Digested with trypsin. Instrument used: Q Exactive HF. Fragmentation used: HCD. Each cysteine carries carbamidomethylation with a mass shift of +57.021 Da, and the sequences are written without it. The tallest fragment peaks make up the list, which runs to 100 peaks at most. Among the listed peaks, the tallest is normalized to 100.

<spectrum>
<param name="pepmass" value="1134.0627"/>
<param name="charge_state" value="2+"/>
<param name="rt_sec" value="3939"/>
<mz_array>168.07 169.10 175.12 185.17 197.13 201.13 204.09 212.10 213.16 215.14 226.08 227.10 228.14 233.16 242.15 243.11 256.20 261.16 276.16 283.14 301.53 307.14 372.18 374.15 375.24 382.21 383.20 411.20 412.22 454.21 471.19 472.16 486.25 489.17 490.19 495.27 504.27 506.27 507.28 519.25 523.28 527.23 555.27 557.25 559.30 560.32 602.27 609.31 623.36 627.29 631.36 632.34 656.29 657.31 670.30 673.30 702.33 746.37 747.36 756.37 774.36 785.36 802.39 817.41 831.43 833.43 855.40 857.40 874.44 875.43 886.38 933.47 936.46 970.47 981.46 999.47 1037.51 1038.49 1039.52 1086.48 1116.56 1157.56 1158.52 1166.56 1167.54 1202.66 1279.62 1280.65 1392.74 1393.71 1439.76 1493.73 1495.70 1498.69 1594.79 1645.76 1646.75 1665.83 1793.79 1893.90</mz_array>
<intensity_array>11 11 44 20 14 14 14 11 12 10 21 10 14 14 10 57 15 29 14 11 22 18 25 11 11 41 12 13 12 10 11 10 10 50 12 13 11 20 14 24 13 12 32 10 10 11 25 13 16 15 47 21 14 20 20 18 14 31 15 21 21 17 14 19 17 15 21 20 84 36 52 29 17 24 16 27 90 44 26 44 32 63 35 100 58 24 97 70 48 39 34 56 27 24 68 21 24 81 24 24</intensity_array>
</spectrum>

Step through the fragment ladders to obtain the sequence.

The precursor ion (m/z 1134.0627, charge 2+) has a neutral mass of 2266.111 Da.

In the y series, reading runs from the C-terminus and begins at water plus a proton (19.018):
y1 175.12: +156.10 = R
y2 276.16: +101.04 = T
y3 375.24: +99.08 = V
y5 560.32: +185.08 = possibly A + N, or G + Q
y6 631.36: +71.04 = A
y7 746.37: +115.01 = D
y8 817.41: +71.04 = A
y9 874.44: +57.03 = G
y10 1037.51: +163.07 = Y
y11 1166.56: +129.05 = E
y12 1279.62: +113.06 = L/I
y(n) 1594.79: +315.17 = a stretch of undetermined residues
y(n) 1665.83: +71.04 = A
End of the y ladder to MH+: 601.29 = a stretch of undetermined residues

b ladder (N-terminus first), start = proton (1.007):
b2 243.11: +242.10 = possibly N + Q
b3 374.15: +131.04 = M
b4 489.17: +115.02 = D
b5 602.27: +113.10 = L/I
b6 673.30: +71.03 = A
b7 774.36: +101.06 = T

Across the two ladders, b 774.36 to the complement of y 1279.62: 214.15 = possibly L/I + T

Sequence with mass gaps: [242.10]MDLAT[214.15]LEYGADA[185.08]VTR. Leu and Ile weigh the same, so both are written L.

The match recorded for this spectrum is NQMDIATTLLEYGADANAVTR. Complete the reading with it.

242.10: NQ, 242.102 by calculation
214.15: TL, 214.132 by calculation
185.08: NA, 185.080 by calculation
Whole peptide: calculated 2266.090 Da, measured 2266.111.

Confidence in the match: 99%
Labelled peaks: 175.12 y1+ | 201.13 internal VT | 226.08 b2-NH3+ | 243.11 b2+ | 276.16 y2+ | 374.15 b3+ | 375.24 y3+ | 489.17 b4+ | 519.25 y10++ | 560.32 y5+ | 602.27 b5+ | 631.36 y6+ | 673.30 b6+ | 746.37 y7+ | 774.36 b7+ | 817.41 y8+ | 833.43 y16++ | 857.40 b8-H2O+ | 874.44 y9+ | 970.47 b9-H2O+ | 1037.51 y10+ | 1166.56 y11+ | 1279.62 y12+ | 1392.74 y13+ | 1493.73 y14+ | 1594.79 y15+ | 1665.83 y16+